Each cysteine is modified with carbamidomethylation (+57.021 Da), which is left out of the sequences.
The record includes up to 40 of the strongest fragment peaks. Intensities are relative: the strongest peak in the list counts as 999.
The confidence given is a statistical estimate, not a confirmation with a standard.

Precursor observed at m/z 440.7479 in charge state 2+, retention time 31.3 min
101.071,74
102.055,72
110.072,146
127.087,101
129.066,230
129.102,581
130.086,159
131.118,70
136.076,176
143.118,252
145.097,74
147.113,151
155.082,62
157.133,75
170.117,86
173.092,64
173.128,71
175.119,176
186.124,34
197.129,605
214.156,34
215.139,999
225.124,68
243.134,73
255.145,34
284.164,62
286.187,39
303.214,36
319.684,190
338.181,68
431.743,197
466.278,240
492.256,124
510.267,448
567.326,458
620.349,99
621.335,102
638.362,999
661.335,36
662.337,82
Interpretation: EIATYRK
Match confidence: secure, 99%
Modified residues: none | Formula: C39H65N11O12 | Mass error: -0.2 ppm | Share of listed intensity explained: 66% | Bond coverage: 5 of 6 | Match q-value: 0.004 | Measured neutral mass: 879.481 Da | Peptide ends: one end was not made by the enzyme
Assigned peaks: {"y5": 638.362, "a2": 215.139, "y1-H2O": 129.102, "y4": 567.326, "y3": 466.278, "precursor-H2O^2": 431.743, "y5^2": 319.684, "imm(Y)": 136.076, "y1-NH3": 130.086, "y1": 147.113, "internal ATYR": 492.256, "y5-NH3": 621.335, "y5-H2O": 620.349, "internal AT-CO": 145.097, "b2": 243.134, "a1": 102.055, "b2-H2O": 225.124, "internal AT": 173.092, "y4^2": 284.164, "internal AT-H2O": 155.082, "y2-NH3": 286.187, "y2": 303.214}

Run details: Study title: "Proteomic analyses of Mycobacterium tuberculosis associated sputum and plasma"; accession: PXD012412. The study's record names Mycobacterium tuberculosis and Homo sapiens. Sample conditions: extract: FASP tryptic digest. Protease: trypsin. Setup: Q Exactive, HCD.